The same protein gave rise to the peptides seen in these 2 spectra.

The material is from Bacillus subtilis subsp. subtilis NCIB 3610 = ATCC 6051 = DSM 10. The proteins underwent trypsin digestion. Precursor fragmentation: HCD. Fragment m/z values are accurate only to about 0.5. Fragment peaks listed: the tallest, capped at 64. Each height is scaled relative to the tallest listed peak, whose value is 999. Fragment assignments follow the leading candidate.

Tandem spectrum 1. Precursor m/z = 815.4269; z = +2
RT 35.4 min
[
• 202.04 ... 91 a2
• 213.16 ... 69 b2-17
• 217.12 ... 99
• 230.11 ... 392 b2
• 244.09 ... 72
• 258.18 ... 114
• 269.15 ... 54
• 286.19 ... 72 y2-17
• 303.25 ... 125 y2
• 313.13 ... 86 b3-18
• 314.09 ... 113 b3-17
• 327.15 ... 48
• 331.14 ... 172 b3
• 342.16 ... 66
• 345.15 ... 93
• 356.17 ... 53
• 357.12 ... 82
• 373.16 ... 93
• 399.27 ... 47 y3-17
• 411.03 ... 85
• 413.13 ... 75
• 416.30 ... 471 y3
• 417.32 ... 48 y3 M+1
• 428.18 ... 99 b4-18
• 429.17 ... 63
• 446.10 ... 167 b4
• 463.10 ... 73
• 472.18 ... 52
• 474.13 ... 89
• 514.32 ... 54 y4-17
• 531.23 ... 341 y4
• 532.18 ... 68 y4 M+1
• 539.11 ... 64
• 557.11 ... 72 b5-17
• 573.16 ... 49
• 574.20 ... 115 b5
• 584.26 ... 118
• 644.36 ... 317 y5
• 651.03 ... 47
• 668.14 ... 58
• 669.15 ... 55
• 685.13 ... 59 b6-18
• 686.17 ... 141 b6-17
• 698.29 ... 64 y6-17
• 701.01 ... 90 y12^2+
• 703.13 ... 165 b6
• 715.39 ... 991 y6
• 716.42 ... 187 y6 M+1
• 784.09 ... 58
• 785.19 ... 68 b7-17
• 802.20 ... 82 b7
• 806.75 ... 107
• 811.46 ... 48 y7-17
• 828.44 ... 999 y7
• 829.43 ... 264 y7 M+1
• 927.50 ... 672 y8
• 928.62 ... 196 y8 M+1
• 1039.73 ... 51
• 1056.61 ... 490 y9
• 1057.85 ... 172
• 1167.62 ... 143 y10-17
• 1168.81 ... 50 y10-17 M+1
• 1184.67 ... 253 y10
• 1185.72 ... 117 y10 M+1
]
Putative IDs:
1. NDTDQEVIAIDIKR	secure, 99%

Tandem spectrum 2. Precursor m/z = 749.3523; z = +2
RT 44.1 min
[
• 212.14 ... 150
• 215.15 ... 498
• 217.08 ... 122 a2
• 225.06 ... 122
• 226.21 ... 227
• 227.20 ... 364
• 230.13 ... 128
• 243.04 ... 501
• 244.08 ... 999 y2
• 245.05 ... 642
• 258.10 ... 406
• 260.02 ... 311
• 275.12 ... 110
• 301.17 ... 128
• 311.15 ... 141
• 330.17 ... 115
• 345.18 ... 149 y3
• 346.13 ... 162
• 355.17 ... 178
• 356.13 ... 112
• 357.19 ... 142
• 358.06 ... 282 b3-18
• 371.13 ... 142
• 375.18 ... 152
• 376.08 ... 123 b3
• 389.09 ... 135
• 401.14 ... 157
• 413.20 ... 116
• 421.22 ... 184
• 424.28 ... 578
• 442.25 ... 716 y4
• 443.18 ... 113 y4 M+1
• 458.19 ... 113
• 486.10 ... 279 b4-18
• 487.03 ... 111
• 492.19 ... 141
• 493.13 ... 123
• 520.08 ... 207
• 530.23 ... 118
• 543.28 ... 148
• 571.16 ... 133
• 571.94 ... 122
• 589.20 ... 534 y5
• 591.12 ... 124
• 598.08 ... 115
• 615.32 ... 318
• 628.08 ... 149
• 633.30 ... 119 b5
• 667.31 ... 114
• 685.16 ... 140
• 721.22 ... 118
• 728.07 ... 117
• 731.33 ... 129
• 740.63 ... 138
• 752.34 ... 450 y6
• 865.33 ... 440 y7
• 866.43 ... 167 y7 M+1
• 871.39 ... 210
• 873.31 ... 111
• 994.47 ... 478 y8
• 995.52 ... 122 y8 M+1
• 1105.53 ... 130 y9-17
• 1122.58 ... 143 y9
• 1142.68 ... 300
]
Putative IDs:
1. EDMQELYFPTPK	secure, 99%

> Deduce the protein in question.
H2HPP isomerase (bacB, P39639).

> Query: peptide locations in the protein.
EDMQELYFPTPK (5-16), NDTDQEVIAIDIKR (95-108).

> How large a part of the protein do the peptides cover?
26 of 235 amino acid residues (11%).